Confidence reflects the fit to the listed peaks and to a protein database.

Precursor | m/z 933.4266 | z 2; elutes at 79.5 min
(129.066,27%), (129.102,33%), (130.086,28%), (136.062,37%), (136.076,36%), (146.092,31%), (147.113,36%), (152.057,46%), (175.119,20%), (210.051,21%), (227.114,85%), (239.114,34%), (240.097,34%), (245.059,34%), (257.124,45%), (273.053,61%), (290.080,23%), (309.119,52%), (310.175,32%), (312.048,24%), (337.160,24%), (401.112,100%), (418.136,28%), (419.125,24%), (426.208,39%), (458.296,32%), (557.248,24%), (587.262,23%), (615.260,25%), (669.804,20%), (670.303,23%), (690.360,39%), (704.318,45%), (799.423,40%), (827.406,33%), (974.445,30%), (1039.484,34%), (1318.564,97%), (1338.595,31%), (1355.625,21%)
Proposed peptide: FSDALRHPDSPDW(diox)YK
Chance of being right: 0.40
Runners-up: none close
Precursor neutral mass: 1864.839 Da
Peak assignments:
129.102 y1-18
130.086 y1-17
136.076 imm. Y
147.113 y1
310.175 y2
669.804 b12^2
670.303 b12^2 M+1
690.360 b6
799.423 a7
827.406 b7
1039.484 b9
1338.595 b12

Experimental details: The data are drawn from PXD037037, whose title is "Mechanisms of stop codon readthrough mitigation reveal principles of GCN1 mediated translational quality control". The study's record names Caenorhabditis elegans and Homo sapiens. Proteolytic enzyme: trypsin. The measurements used Q Exactive HF as the mass spectrometer and HCD for fragmentation.